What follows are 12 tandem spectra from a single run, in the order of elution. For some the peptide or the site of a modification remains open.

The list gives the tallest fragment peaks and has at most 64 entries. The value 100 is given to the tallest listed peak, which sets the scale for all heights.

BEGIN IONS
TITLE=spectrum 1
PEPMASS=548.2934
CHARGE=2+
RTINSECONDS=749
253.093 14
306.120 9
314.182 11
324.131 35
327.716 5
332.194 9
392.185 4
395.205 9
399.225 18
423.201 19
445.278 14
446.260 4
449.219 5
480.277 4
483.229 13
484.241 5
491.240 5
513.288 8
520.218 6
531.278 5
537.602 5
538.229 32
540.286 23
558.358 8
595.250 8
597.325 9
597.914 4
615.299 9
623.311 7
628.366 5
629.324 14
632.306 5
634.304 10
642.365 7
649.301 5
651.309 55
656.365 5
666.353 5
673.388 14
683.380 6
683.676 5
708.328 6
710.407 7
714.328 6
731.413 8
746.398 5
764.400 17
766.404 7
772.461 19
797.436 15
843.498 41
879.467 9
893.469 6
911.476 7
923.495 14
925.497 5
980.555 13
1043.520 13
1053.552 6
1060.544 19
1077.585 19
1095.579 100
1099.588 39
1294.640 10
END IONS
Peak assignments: -
Candidates: no reliable match

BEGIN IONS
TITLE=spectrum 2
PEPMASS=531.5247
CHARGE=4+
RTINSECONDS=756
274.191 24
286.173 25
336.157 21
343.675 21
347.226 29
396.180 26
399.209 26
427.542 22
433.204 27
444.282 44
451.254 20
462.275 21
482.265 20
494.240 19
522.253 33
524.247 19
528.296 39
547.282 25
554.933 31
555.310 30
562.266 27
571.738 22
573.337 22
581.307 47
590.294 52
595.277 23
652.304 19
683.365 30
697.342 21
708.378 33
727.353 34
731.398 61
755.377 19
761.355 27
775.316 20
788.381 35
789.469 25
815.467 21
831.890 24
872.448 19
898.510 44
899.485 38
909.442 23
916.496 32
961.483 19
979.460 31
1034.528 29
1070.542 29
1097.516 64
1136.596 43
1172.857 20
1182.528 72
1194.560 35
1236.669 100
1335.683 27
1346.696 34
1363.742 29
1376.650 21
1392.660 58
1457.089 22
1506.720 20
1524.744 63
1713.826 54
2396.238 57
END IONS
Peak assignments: {"y3 +VTK": 347.226, "y4 +P": 444.282, "y9": 916.496, "y11 +T[-18.0106]H": 1136.596, "y14 +C[+57.0215]EV": 1524.744, "b4": 528.296, "b8²⁺": 494.240, "b12": 1392.660, "y9-H2O": 898.510, "y9-NH3": 899.485, "y13-H2O": 1346.696, "y14-H2O": 1506.720, "b10-H2O²⁺": 595.277, "b14-NH3²⁺": 788.381, "b15-NH3²⁺": 831.890}
Candidates:
1. HKVYAC[+57.0215]EVT[-18.0106]HQGLSSPVTK, 0.35
2. other, 0.65

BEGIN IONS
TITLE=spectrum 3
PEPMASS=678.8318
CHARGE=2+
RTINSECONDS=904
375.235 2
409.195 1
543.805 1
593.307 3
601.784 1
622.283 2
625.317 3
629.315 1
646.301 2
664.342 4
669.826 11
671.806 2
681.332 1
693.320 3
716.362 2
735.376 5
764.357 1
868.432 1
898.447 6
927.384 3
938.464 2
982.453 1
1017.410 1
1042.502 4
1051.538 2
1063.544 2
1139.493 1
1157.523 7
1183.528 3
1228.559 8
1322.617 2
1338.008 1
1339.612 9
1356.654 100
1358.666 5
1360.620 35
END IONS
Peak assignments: {"y3 +LSR": 375.235, "y4 +W[+31.9898]": 593.307, "y5 +A": 664.342, "y6 +A": 735.376, "y7 +Y": 898.447, "y9 +GS": 1042.502, "y10 +D": 1157.523, "y11 +A": 1228.559, "b6": 622.283, "b7 +A": 693.320, "b8 +A": 764.357, "p-H2O²⁺": 669.826, "p": 1356.654}
Candidates:
1. KADGSYAAW[+31.9898]LSR, 0.90
Residues whose order the peaks leave open: G4-S5, L10-R12

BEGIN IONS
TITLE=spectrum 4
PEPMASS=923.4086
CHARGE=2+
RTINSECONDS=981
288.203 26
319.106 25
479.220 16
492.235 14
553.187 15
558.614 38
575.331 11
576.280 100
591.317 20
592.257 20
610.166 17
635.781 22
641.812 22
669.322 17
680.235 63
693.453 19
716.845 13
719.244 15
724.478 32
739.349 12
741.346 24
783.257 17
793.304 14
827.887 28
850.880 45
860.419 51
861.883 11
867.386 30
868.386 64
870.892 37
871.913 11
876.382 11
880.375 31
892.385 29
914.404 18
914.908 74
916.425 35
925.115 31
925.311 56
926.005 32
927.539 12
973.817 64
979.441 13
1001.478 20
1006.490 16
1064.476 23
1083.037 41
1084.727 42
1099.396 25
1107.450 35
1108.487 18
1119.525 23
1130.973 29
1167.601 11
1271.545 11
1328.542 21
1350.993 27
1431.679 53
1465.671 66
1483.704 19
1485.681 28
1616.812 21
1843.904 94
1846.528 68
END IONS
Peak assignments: {"y4": 479.220, "y5 +P": 576.280, "y6 +Y": 739.349, "y7 +E": 868.386, "y12": 1483.704, "b5": 680.235, "b10²⁺": 635.781, "y12-H2O": 1465.671, "b6-H2O": 719.244, "p-H2O²⁺": 914.404, "p-NH3²⁺": 914.908}
Candidates:
1. TTC[+57.0215]W[+15.9949]DGKLEYPTC[+57.0215]AK, 0.40
2. other, 0.60

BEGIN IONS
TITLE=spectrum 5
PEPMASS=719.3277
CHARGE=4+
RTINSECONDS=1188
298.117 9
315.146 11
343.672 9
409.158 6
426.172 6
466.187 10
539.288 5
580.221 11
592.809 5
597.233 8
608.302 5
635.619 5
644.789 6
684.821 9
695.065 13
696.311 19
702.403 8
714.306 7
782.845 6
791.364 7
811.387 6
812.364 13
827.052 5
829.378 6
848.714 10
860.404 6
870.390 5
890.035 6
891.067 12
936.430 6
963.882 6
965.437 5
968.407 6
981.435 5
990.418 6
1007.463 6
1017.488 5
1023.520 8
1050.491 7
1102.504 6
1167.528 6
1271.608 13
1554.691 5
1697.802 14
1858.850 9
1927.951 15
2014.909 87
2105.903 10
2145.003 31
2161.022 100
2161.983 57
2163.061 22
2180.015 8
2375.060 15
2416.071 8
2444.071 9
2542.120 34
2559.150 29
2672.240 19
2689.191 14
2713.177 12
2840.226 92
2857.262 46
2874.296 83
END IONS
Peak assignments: {"y4": 539.288, "y12²⁺": 791.364, "y16": 2014.909, "y17 +F": 2161.983, "y19 +NV": 2375.060, "b2 +WQ": 315.146, "b7": 860.404, "y12-NH3²⁺": 782.845, "y21-H2O": 2542.120, "b2-NH3": 298.117, "b3-NH3": 426.172, "b5-NH3": 597.233, "b6-NH3": 696.311, "p": 2874.296}
Candidates:
1. WQQGNVFSC[+57.0215]SVM[+15.9949]HEALH[+57.0215]NHYTQK, 0.10
2. WQQGNVFSC[+57.0215]SVM[+15.9949]HEALHNH[+57.0215]YTQK, 0.10
3. WQQGNVFSC[+57.0215]SVM[+15.9949]H[+57.0215]EALHNHYTQK, 0.10
4. other, 0.70
The peaks do not settle the modification site.

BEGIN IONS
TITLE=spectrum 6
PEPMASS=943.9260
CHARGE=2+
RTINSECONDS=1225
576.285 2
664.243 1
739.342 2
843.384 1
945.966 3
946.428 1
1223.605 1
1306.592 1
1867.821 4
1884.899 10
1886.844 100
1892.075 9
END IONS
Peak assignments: {"y5": 576.285, "y6 +Y": 739.342, "y10": 1223.605, "b5": 664.243, "p": 1886.844}
Candidates:
1. TTC[+57.0215]WDGK[+57.0215]LEYPTC[+57.0215]AK, 0.25
2. TTC[+57.0215]WDGKLE[+57.0215]YPTC[+57.0215]AK, 0.10
3. other, 0.65
The peaks do not settle the modification site.

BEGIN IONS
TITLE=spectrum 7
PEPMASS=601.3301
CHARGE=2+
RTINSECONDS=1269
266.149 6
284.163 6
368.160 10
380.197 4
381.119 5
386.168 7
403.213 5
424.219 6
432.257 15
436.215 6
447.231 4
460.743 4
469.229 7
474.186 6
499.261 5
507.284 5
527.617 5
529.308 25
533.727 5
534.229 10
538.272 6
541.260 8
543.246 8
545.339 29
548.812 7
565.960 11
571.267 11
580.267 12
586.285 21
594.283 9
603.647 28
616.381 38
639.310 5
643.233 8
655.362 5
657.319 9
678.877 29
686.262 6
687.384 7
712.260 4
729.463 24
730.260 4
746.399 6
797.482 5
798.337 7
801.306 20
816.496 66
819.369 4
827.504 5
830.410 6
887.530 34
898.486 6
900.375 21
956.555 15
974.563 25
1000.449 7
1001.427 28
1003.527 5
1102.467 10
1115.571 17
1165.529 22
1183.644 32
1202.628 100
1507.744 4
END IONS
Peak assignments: {"y4": 432.257, "y5 +I": 545.339, "y6 +A": 616.381, "y7 +L": 729.463, "y8 +S": 816.496, "y9 +A": 887.530, "y10 +S": 974.563, "y11²⁺ +T[-18.0106]": 529.308, "b5": 386.168, "b7 +SL": 586.285, "b8 +A": 657.319, "y10-H2O": 956.555, "y12-H2O²⁺": 548.812, "b5-H2O": 368.160, "b8-H2O": 639.310}
Candidates:
1. SGT[-18.0106]SASLAISGLR, 0.55
2. SGTS[-18.0106]ASLAISGLR, 0.25
3. S[-18.0106]GTSASLAISGLR, 0.10
The peaks do not settle the modification site.

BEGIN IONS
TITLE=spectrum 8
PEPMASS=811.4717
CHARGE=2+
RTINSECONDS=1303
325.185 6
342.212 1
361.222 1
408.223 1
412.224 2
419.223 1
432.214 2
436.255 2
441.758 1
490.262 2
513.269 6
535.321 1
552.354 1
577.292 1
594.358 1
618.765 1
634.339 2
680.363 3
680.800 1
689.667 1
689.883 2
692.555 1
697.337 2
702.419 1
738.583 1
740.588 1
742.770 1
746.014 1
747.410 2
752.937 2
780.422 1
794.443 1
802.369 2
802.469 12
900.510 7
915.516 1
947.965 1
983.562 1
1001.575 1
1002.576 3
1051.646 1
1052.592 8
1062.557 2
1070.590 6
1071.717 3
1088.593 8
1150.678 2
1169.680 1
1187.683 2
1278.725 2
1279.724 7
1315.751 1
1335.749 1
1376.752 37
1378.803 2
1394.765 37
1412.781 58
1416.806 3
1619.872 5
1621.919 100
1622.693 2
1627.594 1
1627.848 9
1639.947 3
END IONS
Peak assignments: -
Candidates: no reliable match

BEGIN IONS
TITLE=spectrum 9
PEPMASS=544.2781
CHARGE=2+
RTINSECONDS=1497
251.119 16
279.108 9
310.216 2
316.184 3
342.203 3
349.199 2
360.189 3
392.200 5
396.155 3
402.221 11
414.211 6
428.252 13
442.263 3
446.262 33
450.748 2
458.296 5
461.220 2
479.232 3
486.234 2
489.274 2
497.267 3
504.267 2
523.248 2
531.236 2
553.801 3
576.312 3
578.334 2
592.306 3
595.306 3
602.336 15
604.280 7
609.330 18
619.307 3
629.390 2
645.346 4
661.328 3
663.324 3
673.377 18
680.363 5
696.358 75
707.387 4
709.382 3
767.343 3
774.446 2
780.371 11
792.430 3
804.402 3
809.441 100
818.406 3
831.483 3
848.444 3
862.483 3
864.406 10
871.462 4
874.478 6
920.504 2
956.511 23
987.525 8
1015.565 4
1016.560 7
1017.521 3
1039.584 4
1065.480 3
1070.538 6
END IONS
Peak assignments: -
Candidates: no peptide assigned

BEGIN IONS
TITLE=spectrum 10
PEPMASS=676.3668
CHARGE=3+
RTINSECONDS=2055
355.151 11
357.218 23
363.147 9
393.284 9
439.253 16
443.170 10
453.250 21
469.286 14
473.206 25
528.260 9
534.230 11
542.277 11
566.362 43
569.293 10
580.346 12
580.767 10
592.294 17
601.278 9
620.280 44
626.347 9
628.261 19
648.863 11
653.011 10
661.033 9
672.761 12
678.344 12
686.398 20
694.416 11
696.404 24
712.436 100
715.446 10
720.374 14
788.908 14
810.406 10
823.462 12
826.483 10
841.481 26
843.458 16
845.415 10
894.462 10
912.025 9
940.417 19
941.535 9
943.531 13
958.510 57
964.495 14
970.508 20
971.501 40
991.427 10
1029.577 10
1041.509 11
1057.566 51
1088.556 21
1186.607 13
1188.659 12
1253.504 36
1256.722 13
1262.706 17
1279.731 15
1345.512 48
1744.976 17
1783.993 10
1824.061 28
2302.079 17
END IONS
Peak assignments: {"y6": 712.436, "y7 +E": 841.481, "y8 +E": 970.508, "y11 +PLV": 1279.731, "y16²⁺": 964.495, "b4": 473.206, "b5 +F": 620.280, "b7 +KP": 845.415, "b8 +L": 958.510, "b9 +V": 1057.566, "b10 +E": 1186.607, "y7-H2O": 823.462, "y11-NH3": 1262.706, "a9": 1029.577, "PLVE internal": 439.253}
Candidates:
1. VFD[-18.0106]EFKPLVEEPQNLIK, 0.45
2. VFDE[-18.0106]FKPLVEEPQNLIK, 0.40
3. other, 0.15
The peaks do not settle the modification site.

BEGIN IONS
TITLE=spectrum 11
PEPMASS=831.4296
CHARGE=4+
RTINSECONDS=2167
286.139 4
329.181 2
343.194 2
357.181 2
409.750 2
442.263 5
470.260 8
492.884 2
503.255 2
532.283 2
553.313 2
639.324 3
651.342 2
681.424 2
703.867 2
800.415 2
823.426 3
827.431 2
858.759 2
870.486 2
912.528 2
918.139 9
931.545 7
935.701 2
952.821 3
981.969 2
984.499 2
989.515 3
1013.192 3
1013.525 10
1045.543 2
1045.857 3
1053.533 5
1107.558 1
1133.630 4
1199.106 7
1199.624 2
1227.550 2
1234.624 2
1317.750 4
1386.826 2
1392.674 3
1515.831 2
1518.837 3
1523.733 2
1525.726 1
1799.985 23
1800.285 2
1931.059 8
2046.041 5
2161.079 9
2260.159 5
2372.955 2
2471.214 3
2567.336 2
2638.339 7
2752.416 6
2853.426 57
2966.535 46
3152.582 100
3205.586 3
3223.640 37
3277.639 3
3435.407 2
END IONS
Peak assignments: {"y5": 681.424, "y7 +LH": 931.545, "y9 +SD": 1133.630, "y11 +AL": 1317.750, "y16": 1799.985, "y17 +M": 1931.059, "y18 +D": 2046.041, "y19 +D": 2161.079, "y20 +V": 2260.159, "y21²⁺ +H": 1199.106, "y22²⁺ +A": 1234.624, "y22³⁺": 823.426, "y23 +V": 2567.336, "y24 +A": 2638.339, "y25 +N": 2752.416, "y25³⁺": 918.139, "y26 +T": 2853.426, "y27 +L": 2966.535, "y27³⁺": 989.515, "y28³⁺ +A": 1013.192, "y29 +D": 3152.582, "y30 +A": 3223.640, "b3 +VAD": 286.139, "b4 +A": 357.181, "b5 +L": 470.260, "b11²⁺": 532.283, "b13²⁺ +VD": 639.324, "b14 +D": 1392.674, "b15 +M": 1523.733, "y30-H2O": 3205.586, "b11-H2O": 1045.543, "a4": 329.181, "a5": 442.263, "y28³⁺ iso1": 1013.525}
Candidates:
1. VADALTNAVAHVDDMPNALSALSDLHAH[+57.0215]KLR, 0.35
2. VADALTNAVAHVDDMPNALSALSDLHAHK[+57.0215]LR, 0.30
3. other, 0.35
The peaks do not settle the modification site.

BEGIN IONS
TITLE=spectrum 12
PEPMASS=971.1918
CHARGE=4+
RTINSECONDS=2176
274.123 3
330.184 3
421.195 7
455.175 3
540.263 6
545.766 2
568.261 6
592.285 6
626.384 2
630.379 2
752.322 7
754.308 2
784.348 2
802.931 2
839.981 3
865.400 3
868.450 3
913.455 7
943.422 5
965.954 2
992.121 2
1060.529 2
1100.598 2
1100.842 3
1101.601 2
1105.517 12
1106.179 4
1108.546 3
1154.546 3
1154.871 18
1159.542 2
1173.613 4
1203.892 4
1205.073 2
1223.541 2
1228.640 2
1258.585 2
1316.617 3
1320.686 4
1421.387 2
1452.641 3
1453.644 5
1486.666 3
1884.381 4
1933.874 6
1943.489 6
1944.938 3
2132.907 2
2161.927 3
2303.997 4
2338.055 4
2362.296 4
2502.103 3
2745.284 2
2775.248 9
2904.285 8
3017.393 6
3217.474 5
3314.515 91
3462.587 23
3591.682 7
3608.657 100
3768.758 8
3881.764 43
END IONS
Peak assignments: {"y5": 592.285, "y6 +C[+57.0215]": 752.322, "y7 +I": 865.400, "y21²⁺": 1159.542, "y29": 3217.474, "y30 +P": 3314.515, "y30³⁺": 1105.517, "y32 +FF": 3608.657, "b2 +LC[+57.0215]": 274.123, "b3 +F": 421.195, "b4 +F": 568.261, "b9": 1154.546, "b19": 2161.927, "b26": 2904.285, "b26²⁺": 1452.641, "b27 +I": 3017.393, "y23-H2O²⁺": 1258.585, "y32-NH3": 3591.682, "a4": 540.263, "p": 3881.764, "C[+57.0215]FF internal": 455.175}
Candidates:
1. LC[+57.0215]FFPFVENGHSESSGQTHLEGDTVQIIC[+57.0215]NT[-18.0106]GYR, 0.35
2. other, 0.65

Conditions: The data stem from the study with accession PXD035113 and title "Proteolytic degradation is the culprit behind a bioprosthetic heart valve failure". The sample was prepared from Homo sapiens. The study asks which factors drive structural valve deterioration of bioprosthetic heart valves fixed with ethylene glycol diglycidyl ether (EGDE) instead of glutaraldehyde. Proteomes of EGDE-treated bioprosthetic valves explanted because of structural valve deterioration were compared with native aortic valves excised for calcific aortic valve disease. Protease for the digest: trypsin. Data acquired on maXis.